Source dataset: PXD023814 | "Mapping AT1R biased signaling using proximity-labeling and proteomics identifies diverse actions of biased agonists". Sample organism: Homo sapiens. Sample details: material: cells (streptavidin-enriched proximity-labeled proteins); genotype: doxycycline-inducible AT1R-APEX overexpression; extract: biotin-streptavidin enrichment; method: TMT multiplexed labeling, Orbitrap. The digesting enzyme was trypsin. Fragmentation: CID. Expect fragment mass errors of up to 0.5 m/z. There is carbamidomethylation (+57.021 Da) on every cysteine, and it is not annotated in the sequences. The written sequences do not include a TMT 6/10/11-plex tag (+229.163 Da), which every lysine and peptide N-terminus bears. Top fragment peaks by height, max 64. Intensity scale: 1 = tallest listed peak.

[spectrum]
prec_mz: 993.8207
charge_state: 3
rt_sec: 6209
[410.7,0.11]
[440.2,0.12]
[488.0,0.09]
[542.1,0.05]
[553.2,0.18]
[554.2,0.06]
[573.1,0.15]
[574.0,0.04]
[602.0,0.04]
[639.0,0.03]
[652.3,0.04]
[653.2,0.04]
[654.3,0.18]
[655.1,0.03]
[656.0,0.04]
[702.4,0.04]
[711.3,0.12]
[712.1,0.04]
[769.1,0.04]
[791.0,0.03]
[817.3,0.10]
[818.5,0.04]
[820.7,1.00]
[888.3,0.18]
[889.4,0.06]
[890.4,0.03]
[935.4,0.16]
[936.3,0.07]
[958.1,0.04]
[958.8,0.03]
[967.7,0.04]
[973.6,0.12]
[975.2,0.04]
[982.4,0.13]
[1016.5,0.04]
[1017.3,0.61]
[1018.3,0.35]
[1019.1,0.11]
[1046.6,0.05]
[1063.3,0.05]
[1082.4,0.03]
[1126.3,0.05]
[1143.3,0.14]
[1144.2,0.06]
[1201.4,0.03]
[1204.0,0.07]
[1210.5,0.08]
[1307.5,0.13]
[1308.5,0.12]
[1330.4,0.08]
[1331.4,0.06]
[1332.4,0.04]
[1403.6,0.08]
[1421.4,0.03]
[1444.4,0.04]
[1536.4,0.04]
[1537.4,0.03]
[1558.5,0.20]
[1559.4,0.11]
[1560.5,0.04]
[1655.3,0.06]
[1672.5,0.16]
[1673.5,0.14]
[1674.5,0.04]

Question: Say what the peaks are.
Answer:
y7^2 410.7
y3 440.2
y4 553.2
y4+i 554.2
b4 573.1
b4+i 574.0
y5 652.3
b5-NH3 653.2
y11^2 654.3
y12^2 711.3
b6 817.3
b6+i 818.5
y7 820.7
b7 888.3
b7+i 889.4
y8 935.4
y8+i 936.3
b16^2 958.8
y17^2 982.4
b8 1017.3
b8+i 1018.3
y9 1063.3
b10 1201.4
y21^2 1204.0
y10 1210.5
y11 1307.5
y11+i 1308.5
b11 1330.4
b11+i 1331.4
b24^2 or y12-H2O 1403.6
y12 1421.4
b13 1558.5
b13+i 1559.4
b14 1672.5
b14+i 1673.5

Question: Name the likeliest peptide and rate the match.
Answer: DGGNPFAEPSELDNPFQDPAVIQHR (confidence 99%)